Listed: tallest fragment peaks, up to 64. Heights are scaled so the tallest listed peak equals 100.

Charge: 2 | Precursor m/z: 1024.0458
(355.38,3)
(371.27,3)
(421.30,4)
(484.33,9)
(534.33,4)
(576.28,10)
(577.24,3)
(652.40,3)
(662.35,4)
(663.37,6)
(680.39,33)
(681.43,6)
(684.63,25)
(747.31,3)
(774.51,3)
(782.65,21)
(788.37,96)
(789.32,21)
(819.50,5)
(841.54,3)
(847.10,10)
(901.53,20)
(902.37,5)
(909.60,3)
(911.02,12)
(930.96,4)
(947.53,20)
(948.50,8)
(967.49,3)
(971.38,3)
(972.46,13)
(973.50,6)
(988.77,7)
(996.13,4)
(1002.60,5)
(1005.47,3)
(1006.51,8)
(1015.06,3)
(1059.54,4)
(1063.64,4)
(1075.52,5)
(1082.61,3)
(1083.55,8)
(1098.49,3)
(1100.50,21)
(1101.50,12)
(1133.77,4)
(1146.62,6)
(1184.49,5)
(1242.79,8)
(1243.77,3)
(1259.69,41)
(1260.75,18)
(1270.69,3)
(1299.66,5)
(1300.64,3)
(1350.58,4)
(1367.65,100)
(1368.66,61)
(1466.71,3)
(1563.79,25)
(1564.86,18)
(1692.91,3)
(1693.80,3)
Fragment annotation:
| m/z | ion |
|---|---|
| 484.33 | b4 |
| 576.28 | y5 |
| 577.24 | y5 isotope |
| 652.40 | a6 |
| 662.35 | b6-H2O |
| 663.37 | b6-NH3 |
| 680.39 | b6 |
| 681.43 | b6 isotope |
| 684.63 | y13 2+ |
| 782.65 | y15 2+ |
| 788.37 | y7 |
| 789.32 | y7 isotope |
| 847.10 | y16 2+ |
| 901.53 | y8 |
| 902.37 | y8 isotope |
| 911.02 | y17 2+ |
| 947.53 | b9 |
| 948.50 | b9 isotope |
| 967.49 | y18 2+ |
| 972.46 | y9 |
| 973.50 | y9 isotope |
| 1015.06 | p-H2O 2+ |
| 1075.52 | b10 |
| 1082.61 | y10-H2O |
| 1083.55 | y10-NH3 |
| 1100.50 | y10 |
| 1101.50 | y10 isotope |
| 1146.62 | b11 |
| 1242.79 | b12-NH3 |
| 1243.77 | b12-NH3 isotope |
| 1259.69 | b12 |
| 1260.75 | b12 isotope |
| 1270.69 | y12 |
| 1350.58 | y13-NH3 |
| 1367.65 | y13 |
| 1368.66 | y13 isotope |
| 1466.71 | y14 |
| 1563.79 | y15 |
| 1564.86 | y15 isotope |
| 1692.91 | y16 |
| 1693.80 | y16 isotope |
Candidate: LLQEPVPGIQALPDESNAR
Match confidence: firm
Modifications: none
Chemical formula: C89H147N25O30
Explained intensity: 88%
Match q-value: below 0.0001
Precursor neutral mass: 2046.077 Da
Residues the ladder does not order: G8-I9, P13-D14, E15-R19

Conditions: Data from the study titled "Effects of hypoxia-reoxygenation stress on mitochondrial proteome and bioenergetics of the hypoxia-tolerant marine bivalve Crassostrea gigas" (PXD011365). Sample species: Magallana gigas. Sample conditions: material: gill mitochondria; extract: phosphoprotein-enriched mitochondrial proteins. enzyme=trypsin. The fragment scans are low resolution (about ±0.5 m/z).